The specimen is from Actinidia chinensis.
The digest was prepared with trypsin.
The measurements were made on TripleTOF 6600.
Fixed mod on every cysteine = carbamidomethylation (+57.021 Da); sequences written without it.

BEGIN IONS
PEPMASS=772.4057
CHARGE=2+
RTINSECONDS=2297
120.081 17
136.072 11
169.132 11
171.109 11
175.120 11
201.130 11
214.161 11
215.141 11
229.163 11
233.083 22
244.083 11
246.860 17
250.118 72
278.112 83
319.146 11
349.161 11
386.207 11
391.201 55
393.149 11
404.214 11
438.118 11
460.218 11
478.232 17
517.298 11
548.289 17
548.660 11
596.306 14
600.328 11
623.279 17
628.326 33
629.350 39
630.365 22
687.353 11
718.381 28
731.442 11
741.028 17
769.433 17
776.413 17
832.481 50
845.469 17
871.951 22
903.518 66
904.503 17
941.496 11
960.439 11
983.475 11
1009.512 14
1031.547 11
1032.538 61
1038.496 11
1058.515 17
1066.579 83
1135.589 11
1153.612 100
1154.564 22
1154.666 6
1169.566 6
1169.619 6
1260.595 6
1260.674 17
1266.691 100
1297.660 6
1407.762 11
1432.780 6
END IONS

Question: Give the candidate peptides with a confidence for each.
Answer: NYISYATTLLQEK
Confidence in the match: almost certain

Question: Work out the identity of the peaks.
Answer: 1153.612 y10, 1266.691 y11, 278.112 b2, 1066.579 y9, 250.118 a2, 903.518 y8, 391.201 b3, 832.481 y7, 478.232 b4, 623.279 b5-H2O, 1009.512 b9-H2O, 731.442 y6, 215.141 int TL, 386.207 y3-H2O, 404.214 y3, 460.218 b4-H2O, 517.298 y4, 1135.589 y10-H2O

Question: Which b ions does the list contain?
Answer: b2, b3 and b4.

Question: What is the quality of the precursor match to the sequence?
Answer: The error is +2.5 ppm, given a calculated m/z of 772.4038.